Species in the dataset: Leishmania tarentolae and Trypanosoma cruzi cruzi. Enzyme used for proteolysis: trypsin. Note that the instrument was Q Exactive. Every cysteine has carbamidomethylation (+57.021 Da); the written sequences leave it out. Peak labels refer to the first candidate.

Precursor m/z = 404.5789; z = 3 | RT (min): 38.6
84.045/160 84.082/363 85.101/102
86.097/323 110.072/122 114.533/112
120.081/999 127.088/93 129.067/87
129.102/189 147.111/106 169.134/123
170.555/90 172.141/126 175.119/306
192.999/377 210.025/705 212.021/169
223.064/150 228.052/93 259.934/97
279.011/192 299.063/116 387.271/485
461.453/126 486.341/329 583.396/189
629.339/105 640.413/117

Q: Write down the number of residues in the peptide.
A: 11 amino acid residues.

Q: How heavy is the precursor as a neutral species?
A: Neutral mass = 3 × (m/z − 1.00728) = 1210.715 Da.

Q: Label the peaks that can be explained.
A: 84.045 (imm. E-18), 84.082 (imm. K-17), 86.097 (imm. L/I), 175.119 (y1), 387.271 (y3), 486.341 (y4), 583.396 (y5), 629.339 (b6), 640.413 (y6)

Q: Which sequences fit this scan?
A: KRGETGPVVLR
Confidence: 99%
Lower-ranked matches: -

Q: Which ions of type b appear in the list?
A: b6.

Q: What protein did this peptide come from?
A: Ribosomal protein L11, putative (LtaPh_2722900, A0A640KJI4, Leishmania tarentolae), residues 132 to 142.

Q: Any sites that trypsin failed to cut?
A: The peptide has 2, after K1 and R2.